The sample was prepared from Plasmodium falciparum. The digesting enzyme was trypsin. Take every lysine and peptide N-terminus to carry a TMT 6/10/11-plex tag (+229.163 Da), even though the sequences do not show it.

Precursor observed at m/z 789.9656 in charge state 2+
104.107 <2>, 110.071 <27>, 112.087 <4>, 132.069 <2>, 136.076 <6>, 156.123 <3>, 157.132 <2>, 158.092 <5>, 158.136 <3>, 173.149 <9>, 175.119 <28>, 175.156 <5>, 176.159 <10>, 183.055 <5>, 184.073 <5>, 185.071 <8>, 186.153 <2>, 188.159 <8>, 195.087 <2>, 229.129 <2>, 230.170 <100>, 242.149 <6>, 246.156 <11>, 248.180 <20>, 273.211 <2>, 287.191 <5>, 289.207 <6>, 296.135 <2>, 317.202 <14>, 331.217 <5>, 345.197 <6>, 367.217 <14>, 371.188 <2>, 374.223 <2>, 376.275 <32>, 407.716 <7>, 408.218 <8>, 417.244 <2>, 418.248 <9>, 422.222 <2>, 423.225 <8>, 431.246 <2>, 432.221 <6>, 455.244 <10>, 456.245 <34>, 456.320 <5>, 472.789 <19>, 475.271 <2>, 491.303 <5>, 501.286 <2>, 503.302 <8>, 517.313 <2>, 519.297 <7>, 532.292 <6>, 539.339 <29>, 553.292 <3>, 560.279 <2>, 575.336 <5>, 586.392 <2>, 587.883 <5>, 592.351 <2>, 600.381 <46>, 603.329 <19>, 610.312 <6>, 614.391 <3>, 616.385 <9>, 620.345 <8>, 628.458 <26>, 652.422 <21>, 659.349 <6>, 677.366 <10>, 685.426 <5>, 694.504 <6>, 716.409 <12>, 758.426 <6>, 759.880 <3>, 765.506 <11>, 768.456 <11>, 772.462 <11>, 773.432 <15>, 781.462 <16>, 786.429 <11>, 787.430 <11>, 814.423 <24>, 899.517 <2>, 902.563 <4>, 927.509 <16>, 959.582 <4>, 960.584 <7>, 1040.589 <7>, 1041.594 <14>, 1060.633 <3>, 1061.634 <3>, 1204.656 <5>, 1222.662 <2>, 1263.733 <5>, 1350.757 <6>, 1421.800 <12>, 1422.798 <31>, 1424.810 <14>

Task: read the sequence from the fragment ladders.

With m/z 789.9656 and charge 2+, the precursor has a neutral mass of 1577.917 Da.

In the y series, reading runs from the C-terminus and begins at water plus a proton (19.018):
y1 376.275: +357.257 = K(+229.16)
y2 539.339: +163.064 = Y
y3 652.422: +113.083 = L/I
y4 765.506: +113.084 = L/I
y5 902.563: +137.057 = H
y6 959.582: +57.019 = G
y7 1060.633: +101.051 = T
Step from the last y ion to MH+: 518.29 = an unresolved gap

The b ions, taken from the N-terminus, build up from a proton (1.007):
b1 317.202: +316.195 = S with the terminal +229.16
b2 418.248: +101.046 = T
b3 519.297: +101.049 = T
b4 620.345: +101.048 = T
b5 677.366: +57.021 = G
b6 814.423: +137.057 = H
b7 927.509: +113.086 = L/I
b8 1040.589: +113.080 = L/I
Delta mass, final b ion to full peptide (MH+ minus water): 520.32 = a mass that would fit K(+229.16) + Y

The peptide that matches is STTTGHIIYK, with a calculated mass of 1577.918 Da. Note that the steps do not separate L from I.

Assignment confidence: firm
Peaks accounted for:
* 376.275 = y1
* 539.339 = y2
* 652.422 = y3
* 765.506 = y4
* 902.563 = y5
* 959.582 = y6
* 1060.633 = y7
* 317.202 = b1
* 418.248 = b2
* 519.297 = b3
* 620.345 = b4
* 677.366 = b5
* 814.423 = b6
* 407.716 = b6^2
* 927.509 = b7
* 1040.589 = b8
* 501.286 = b3-18
* 659.349 = b5-18
* 289.207 = a1
* 491.303 = a3
* 592.351 = a4
* 786.429 = a6
* 899.517 = a7
* 296.135 = internal TGH
* 110.071 = immonium H
* 136.076 = immonium Y
* 230.170 = tag ion
* 1061.634 = y7 M+1